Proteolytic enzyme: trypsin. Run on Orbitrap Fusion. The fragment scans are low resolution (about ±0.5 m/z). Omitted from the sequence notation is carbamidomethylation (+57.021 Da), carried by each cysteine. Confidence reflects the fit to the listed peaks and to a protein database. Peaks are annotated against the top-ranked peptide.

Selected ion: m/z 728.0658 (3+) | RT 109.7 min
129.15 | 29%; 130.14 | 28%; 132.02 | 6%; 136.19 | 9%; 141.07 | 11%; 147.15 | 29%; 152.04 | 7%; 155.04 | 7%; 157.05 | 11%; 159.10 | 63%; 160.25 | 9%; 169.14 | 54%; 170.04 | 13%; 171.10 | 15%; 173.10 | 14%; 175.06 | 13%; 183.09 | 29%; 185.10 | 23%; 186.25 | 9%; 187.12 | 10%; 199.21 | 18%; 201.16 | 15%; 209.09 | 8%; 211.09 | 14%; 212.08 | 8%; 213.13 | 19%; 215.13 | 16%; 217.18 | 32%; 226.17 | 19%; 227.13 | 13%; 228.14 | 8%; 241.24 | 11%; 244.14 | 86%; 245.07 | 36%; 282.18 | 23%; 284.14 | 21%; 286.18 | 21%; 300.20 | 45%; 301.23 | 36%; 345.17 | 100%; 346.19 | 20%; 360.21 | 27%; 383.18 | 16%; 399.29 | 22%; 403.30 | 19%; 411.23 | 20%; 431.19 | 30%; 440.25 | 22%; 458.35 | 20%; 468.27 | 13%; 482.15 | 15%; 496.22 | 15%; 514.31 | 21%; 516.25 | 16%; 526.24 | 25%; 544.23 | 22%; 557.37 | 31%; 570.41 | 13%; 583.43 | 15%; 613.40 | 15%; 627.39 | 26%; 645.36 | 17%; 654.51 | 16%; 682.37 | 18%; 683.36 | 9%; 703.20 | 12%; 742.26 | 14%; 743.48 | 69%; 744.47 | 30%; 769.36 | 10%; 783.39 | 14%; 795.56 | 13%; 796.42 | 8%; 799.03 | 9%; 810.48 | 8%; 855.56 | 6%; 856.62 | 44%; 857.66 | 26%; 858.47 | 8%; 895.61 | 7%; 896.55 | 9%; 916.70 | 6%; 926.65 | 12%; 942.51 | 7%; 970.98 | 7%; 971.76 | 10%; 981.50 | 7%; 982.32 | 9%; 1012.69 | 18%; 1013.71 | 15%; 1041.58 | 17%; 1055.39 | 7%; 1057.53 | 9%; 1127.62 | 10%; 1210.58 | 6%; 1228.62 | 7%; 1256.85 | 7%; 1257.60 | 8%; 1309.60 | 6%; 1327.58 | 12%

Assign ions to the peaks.
147.15 → y1 +K
244.14 → y2 +P
345.17 → y3 +T
173.10 → y3(2+)
458.35 → y4 +L
557.37 → y5 +V
743.48 → y6 +W
856.62 → y7 +I
1012.69 → y9 +GV
1127.62 → y10 +D
1256.85 → y11 +E
769.36 → y14(2+) +PLA
360.21 → b3 +LMD
431.19 → b4 +A
544.23 → b5 +I
645.36 → b6 +T
855.56 → b8 +PL
926.65 → b9 +A
129.15 → y1-H2O
226.17 → y2-H2O
440.25 → y4-H2O
526.24 → b5-H2O
217.18 → a2
516.25 → a5
159.10 → imm(W)
744.47 → y6 13C
857.66 → y7 13C

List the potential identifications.
LMDAITPLAEDGVIWVLTPK (confidence 0.99)

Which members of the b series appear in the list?
b3, b4, b5, b6, b8 and b9.

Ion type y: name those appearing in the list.
y1, y2, y3, y4, y5, y6, y7, y9, y10, y11 and y14.

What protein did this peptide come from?
DUF3052 domain-containing protein (MSMEI_4221, I7G4W9), residues 77 to 96.

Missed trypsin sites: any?
There are none.